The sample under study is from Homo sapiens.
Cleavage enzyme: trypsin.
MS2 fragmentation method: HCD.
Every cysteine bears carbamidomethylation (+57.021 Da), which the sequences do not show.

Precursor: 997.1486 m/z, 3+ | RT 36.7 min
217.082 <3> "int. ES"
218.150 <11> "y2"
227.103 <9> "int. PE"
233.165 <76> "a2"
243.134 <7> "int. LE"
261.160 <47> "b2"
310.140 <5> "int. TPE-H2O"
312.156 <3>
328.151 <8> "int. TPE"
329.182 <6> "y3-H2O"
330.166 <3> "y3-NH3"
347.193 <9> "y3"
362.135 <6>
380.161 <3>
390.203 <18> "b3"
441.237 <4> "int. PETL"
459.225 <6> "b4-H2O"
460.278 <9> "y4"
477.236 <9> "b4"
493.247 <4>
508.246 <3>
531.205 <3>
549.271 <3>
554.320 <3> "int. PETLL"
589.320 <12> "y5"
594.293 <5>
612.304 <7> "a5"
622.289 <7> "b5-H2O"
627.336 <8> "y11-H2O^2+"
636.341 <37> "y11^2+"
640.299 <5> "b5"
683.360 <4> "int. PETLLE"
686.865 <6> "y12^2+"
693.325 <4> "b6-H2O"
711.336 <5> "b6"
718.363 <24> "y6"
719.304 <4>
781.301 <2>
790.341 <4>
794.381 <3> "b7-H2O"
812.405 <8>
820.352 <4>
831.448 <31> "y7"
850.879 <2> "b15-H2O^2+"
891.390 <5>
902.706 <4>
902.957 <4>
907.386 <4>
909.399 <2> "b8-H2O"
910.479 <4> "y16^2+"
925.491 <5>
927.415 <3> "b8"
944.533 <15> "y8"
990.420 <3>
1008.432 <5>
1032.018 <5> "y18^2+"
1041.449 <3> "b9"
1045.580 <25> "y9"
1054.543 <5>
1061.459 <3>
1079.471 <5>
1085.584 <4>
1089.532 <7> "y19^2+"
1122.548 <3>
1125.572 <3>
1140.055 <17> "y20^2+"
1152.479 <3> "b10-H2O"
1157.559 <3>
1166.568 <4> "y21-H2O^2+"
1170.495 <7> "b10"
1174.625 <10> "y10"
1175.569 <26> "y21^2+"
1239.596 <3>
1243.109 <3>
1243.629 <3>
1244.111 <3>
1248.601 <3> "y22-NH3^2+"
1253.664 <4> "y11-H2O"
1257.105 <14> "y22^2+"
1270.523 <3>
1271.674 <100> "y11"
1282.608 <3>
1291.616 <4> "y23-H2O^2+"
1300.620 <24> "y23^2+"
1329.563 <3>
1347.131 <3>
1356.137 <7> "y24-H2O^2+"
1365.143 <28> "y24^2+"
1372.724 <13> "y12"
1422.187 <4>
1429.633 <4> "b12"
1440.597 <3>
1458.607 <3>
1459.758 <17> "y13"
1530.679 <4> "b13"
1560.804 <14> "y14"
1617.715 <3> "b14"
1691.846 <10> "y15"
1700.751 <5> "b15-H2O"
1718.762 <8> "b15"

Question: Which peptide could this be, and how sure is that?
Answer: FLESYATDNEKMTSTPETLLEEIEAK 99%

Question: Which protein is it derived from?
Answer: Regulator of nonsense transcripts 3B (UPF3B, Q9BZI7), residues 163 to 188.

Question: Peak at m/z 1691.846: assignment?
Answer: The peak at m/z 1691.846 is the ion y15, which here means the last 15 residues (MTSTPETLLEEIEAK), charge 1+.